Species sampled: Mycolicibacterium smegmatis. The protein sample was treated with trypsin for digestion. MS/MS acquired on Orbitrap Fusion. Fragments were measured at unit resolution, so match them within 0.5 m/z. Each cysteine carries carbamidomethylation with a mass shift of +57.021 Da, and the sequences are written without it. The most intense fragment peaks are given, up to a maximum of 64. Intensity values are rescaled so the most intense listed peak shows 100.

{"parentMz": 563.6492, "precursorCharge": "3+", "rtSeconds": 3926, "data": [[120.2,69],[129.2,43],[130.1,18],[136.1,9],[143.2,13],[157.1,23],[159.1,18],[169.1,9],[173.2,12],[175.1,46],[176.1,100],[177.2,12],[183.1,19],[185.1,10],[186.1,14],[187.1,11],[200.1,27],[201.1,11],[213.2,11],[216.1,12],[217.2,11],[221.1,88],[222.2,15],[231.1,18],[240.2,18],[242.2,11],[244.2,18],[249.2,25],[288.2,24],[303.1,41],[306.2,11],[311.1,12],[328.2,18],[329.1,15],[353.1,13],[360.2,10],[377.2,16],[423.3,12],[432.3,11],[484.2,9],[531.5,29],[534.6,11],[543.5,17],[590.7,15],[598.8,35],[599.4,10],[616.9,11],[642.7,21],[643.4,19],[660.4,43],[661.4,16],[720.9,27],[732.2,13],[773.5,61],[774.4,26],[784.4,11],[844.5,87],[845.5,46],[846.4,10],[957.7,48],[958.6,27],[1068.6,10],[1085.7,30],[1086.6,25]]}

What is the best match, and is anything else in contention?
FTGVAQQLALEVEKR (confident)

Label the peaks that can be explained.
y1	175.1
y2	303.1
y3	432.3
y4	531.5
y5	660.4
y6	773.5
y7	844.5
y8	957.7
y9	1085.7
y9²⁺	543.5
y13²⁺	720.9
b2	249.2
b3	306.2
b2-H2O	231.1
b3-H2O	288.2
a2	221.1
a4	377.2
immonium F	120.2
y5 iso1	661.4
y6 iso1	774.4
y8 iso1	958.6
y9 iso1	1086.6

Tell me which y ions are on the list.
y1, y2, y3, y4, y5, y6, y7, y8, y9 and y13.

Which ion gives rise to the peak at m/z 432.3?
The ion at m/z 432.3 is y3, corresponding to the last 3 residues (EKR), charge 1+.